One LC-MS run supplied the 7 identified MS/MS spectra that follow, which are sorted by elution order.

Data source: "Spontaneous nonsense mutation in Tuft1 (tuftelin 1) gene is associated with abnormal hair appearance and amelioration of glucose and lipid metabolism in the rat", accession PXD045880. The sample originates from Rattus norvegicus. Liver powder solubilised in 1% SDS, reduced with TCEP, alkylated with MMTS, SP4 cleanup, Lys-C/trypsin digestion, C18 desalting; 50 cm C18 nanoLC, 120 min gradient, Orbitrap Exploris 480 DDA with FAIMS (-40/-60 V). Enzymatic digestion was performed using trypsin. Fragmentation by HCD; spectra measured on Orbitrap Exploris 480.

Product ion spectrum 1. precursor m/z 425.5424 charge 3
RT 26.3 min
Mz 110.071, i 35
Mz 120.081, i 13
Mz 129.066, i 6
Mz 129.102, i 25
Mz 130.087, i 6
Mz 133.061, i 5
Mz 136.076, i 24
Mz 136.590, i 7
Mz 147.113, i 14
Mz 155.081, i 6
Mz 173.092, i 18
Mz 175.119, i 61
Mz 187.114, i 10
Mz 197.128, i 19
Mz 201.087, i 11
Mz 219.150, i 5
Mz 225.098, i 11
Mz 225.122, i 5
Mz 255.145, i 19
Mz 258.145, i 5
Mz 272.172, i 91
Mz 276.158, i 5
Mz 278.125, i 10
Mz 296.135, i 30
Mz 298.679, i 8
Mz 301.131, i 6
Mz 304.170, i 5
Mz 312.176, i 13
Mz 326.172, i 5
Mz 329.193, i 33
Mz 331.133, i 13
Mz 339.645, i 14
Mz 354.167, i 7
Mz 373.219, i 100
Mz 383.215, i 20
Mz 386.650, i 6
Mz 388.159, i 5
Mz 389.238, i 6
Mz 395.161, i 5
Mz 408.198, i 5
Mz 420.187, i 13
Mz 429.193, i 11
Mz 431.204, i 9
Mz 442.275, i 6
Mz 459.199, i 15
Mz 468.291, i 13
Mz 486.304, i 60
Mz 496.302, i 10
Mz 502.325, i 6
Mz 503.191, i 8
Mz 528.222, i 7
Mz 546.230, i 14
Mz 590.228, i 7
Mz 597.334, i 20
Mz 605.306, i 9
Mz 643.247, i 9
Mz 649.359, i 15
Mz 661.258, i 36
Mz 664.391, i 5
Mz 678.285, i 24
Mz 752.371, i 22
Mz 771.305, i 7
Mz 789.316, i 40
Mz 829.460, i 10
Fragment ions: y1 +R 175.119, y2 +P 272.172, y2^2+ 136.590, y3 +T 373.219, y3^2+ 187.114, y4 +L 486.304, b3 +ASH 296.135, b4 +Y 459.199, b5 +S 546.230, b6 +D 661.258, b6^2+ 331.133, b7 +Q 789.316, b7^2+ 395.161, y2-17 255.145, y4-18 468.291, y5-17 597.334, y5-18^2+ 298.679, b3-18 278.125, b5-18 528.222, b6-18 643.247, b7-18 771.305, b7-17^2+ 386.650, a4 431.204, internal-SH 225.098, internal-HY 301.131, internal-SHY 388.159, internal-HYSD 503.191, Imm-H 110.071, Imm-Y 136.076
Best hit: ASHYSDQLTPR (almost certain)

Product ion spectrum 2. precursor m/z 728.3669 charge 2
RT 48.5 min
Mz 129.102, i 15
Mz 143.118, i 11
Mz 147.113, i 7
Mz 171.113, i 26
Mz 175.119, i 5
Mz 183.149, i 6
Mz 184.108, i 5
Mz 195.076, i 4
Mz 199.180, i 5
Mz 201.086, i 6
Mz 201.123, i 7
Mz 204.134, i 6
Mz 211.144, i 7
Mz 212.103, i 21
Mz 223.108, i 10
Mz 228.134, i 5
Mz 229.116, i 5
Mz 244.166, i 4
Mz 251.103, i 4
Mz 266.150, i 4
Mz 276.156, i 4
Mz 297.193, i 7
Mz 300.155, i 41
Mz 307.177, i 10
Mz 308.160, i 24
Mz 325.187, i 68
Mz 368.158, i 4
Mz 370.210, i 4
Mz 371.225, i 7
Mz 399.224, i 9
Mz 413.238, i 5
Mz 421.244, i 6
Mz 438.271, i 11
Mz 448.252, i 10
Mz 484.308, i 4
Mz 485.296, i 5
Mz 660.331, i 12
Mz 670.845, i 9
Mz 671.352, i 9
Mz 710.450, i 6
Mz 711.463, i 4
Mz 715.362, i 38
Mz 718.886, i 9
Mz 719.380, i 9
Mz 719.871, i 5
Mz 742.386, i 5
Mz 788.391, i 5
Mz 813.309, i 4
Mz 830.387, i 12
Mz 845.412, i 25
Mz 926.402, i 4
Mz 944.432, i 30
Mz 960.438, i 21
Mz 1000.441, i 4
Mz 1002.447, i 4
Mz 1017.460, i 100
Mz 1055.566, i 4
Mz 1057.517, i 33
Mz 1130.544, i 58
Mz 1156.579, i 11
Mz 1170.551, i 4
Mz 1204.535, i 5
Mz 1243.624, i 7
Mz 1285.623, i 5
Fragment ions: y1 +K 147.113, y2 +E 276.156, y6 715.362, y7 +D 830.387, y8 +N 944.432, y9 +L 1057.517, y10 +V 1156.579, y11 +E 1285.623, b2 +VA 171.113, b3 +E 300.155, b4 +V 399.224, y1-18 129.102, a2 143.118, internal-AEVL 413.238
Best hit: VAEVLNDPENVEK (highly likely)

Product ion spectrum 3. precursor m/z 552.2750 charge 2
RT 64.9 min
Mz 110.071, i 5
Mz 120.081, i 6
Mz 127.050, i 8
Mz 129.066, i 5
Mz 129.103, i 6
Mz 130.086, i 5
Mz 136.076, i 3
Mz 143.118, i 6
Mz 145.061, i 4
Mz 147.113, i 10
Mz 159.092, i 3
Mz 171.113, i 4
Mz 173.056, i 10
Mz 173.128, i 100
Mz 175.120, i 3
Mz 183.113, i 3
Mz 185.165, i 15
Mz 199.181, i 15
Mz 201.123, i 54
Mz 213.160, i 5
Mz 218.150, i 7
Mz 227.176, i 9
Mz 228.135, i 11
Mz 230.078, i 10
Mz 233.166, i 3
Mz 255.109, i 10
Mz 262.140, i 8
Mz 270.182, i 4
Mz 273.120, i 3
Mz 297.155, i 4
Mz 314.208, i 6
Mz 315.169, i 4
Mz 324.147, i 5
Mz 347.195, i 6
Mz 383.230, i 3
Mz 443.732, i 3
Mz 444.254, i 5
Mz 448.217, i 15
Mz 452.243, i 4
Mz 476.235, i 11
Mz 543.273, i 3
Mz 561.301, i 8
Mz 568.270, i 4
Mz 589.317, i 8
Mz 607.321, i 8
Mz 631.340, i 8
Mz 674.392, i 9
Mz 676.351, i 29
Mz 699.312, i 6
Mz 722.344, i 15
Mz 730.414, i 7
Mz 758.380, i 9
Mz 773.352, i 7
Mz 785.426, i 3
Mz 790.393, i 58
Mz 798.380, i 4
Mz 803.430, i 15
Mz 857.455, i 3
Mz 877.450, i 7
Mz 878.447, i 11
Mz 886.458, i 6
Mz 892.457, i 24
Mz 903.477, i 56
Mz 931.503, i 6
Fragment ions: y1 +K 147.113, y2 +D 262.140, y3 +W 448.217, y4 +I 561.301, y5 +L 674.392, y6 +E 803.430, b2 +GD 173.056, b3 +G 230.078, y1-18 129.103, y1-17 130.086, y6-18 785.426, a2 145.061, parent-18^2+ 543.273, Imm-W 159.092
Best hit: GDGAELIWDK (almost certain)
Apparently also in the isolation window: SLLNSLEEAK (2+), giving b2 201.123, y2 218.150, b3 314.208, y3 347.195, y4 476.235, y5 589.317, y6 676.351, y7 790.393, b8 886.458, y8 903.477

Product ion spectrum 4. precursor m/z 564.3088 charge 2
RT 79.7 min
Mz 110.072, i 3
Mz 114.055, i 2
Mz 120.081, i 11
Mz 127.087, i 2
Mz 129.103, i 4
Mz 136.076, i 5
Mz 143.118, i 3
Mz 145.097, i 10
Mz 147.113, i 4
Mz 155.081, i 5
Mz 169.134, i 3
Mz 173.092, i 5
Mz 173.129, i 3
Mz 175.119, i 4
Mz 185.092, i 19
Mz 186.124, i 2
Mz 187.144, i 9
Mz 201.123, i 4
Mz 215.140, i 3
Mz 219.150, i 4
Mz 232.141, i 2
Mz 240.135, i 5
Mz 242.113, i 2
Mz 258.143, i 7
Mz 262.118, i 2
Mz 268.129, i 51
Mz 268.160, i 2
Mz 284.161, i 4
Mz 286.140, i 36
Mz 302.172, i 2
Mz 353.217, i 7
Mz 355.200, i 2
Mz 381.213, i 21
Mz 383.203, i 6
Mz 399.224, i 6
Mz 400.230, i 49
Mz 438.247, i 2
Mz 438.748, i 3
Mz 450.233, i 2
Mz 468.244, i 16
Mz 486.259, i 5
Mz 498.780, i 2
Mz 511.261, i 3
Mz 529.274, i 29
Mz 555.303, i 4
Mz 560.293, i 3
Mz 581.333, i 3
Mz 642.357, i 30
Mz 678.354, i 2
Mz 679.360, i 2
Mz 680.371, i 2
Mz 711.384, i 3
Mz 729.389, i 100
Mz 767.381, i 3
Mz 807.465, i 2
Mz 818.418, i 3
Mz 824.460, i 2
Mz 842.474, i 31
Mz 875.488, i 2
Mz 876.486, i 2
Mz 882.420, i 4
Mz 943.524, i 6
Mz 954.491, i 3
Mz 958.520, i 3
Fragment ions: y1 +R 175.119, y2 +G 232.141, y4 +PA 400.230, y5 +E 529.274, y6 +L 642.357, y7 +S 729.389, y8 +L 842.474, y9 +T 943.524, b1 +[Acetyl]-A 114.055, b2 +A 185.092, b3 +T 286.140, b4 +L 399.224, b5 +S 486.259, y4-17 383.203, y5-18 511.261, y7-18 711.384, y8-18 824.460, y10-18^2+ 498.780, b3-18 268.129, b4-18 381.213, b5-18 468.244, b6-18 581.333, a3 258.143, parent-18^2+ 555.303, internal-AT-28 145.097, internal-AT-18 155.081, internal-AT 173.092, internal-LS-28 173.129, internal-TL-28 187.144, internal-LS 201.123, internal-TL 215.140, internal-TLS-18 284.161, internal-TLS 302.172
Best hit: [Acetyl]-AATLSLEPAGR (almost certain)

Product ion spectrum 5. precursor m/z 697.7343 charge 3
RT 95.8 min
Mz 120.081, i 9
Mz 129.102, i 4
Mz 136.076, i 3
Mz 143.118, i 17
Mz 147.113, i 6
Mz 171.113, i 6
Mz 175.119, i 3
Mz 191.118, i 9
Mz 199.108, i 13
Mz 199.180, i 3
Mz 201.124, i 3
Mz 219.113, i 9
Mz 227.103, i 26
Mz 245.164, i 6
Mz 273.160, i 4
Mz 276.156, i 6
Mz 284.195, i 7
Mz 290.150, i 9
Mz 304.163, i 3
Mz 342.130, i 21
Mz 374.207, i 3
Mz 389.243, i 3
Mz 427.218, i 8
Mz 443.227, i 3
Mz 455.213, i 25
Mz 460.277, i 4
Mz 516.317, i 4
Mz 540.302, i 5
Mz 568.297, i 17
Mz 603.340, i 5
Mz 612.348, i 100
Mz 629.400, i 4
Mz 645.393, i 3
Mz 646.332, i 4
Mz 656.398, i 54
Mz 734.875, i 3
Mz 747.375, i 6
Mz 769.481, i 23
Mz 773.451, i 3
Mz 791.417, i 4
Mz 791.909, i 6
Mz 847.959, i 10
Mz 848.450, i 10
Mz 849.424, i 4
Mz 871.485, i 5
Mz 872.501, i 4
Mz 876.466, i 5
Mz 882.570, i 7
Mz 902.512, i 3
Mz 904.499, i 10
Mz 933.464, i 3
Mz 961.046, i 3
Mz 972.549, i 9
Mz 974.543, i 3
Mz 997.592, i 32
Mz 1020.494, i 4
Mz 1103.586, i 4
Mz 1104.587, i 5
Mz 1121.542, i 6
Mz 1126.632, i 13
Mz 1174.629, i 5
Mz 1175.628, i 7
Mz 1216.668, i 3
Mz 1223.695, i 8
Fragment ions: y1 +K 147.113, y6 645.393, y7 +Q 773.451, y13^2+ 734.875, y14^2+ +I 791.417, y15^2+ +L 847.959, y16^2+ +L 904.499, y16^3+ 603.340, y17^2+ +I 961.046, b2 +GL 171.113, b3 +I 284.195, y1-18 129.102, a2 143.118
Best hit: GLILLIDHSQDIQLQSGLK (highly likely)

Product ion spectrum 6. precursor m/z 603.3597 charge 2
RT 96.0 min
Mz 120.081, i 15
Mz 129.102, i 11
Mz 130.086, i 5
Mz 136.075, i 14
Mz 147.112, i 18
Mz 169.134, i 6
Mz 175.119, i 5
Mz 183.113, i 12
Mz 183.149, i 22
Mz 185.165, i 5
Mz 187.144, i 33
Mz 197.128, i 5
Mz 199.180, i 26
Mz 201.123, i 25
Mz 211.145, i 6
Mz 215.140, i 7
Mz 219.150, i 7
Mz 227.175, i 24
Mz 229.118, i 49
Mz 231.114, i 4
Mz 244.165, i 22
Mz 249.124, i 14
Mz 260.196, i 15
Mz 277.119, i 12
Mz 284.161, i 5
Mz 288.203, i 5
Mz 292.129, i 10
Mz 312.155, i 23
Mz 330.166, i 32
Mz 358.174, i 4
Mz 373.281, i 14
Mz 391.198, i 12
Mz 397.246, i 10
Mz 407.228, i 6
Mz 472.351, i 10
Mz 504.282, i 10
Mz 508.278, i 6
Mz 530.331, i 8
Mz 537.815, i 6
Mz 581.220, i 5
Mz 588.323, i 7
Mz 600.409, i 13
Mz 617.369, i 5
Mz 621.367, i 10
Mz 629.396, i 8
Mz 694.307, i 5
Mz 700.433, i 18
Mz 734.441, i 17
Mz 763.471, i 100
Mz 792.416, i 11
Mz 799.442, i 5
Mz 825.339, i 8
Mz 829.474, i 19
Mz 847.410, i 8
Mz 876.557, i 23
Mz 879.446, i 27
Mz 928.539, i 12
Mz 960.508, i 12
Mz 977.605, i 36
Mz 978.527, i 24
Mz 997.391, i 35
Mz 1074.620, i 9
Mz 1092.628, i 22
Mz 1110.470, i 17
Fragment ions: y1 +K 147.112, y2 +L 260.196, y3 +L 373.281, y4 +V 472.351, y5 +Q 600.409, y6 +Y 763.471, y7 +I 876.557, y8 +T 977.605, y9 +D 1092.628, b2 +LD 229.118, b3 +T 330.166, y1-18 129.102, y1-17 130.086, y9-18 1074.620, y9-18^2+ 537.815, b3-18 312.155, a2 201.123, internal-TI-28 187.144, internal-TI-18 197.128, internal-LL-28 199.180, internal-TI 215.140, internal-LL 227.175, internal-YQ 292.129, internal-YQV 391.198, internal-IYQV 504.282, Imm-Y 136.075
Best hit: LDTIYQVLLK (almost certain)
Apparently also in the isolation window: EFVEAVLELR (2+), giving y1 175.119, b2 277.119, y2 288.203, y4 530.331, y5 629.396, y6 700.433, y7 829.474

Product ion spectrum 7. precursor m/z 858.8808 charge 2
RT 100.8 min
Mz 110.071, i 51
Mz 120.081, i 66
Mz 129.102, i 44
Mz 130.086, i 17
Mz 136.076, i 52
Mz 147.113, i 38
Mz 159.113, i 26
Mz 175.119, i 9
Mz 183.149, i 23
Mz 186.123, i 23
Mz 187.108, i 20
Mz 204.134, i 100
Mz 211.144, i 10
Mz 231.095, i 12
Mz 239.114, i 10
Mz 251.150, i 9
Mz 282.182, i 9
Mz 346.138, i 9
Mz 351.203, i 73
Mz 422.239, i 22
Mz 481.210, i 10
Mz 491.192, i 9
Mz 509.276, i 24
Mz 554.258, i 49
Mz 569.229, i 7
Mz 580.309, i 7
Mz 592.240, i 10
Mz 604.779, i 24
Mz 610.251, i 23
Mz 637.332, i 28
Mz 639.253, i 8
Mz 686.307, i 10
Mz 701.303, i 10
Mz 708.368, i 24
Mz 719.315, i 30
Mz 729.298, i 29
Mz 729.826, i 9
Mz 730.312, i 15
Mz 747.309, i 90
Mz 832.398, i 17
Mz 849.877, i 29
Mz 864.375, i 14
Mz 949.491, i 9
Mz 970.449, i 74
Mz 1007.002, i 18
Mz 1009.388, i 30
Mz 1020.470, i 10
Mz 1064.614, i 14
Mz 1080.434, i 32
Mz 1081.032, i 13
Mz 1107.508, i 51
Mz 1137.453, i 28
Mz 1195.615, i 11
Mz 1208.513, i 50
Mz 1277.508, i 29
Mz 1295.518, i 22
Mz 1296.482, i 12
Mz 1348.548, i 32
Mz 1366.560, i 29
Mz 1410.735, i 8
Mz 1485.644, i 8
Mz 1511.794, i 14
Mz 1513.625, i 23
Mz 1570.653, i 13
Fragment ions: y1 +K 147.113, y2 +G 204.134, y3 +F 351.203, y4 +A 422.239, y5 +S 509.276, y6 +A 580.309, y7 +G 637.332, y8 +A 708.368, y10 +IC[Methylthio] 970.449, y11 +H 1107.508, y11^2+ 554.258, y12^2+ +T 604.779, y13^2+ +Y 686.307, y14^2+ +S 729.826, b3 +[Gln->pyro-Glu]-QFS 346.138, b5 +YT 610.251, b6 +H 747.309, b8 +IC[Methylthio] 1009.388, b9 +A 1080.434, b10 +G 1137.453, b10^2+ 569.229, b12 +AS 1295.518, b13 +A 1366.560, b14 +F 1513.625, b15 +G 1570.653, y1-18 129.102, y1-17 130.086, y2-18 186.123, y2-17 187.108, b4-18 491.192, b5-18 592.240, b6-18 729.298, b12-18 1277.508, b12-18^2+ 639.253, b13-18 1348.548, a6 719.315, parent-18^2+ 849.877, internal-TH 239.114, internal-HI 251.150, Imm-H 110.071, Imm-F 120.081, Imm-Y 136.076
Best hit: [Gln->pyro-Glu]-QFSYTHIC[Methylthio]AGASAFGK (almost certain)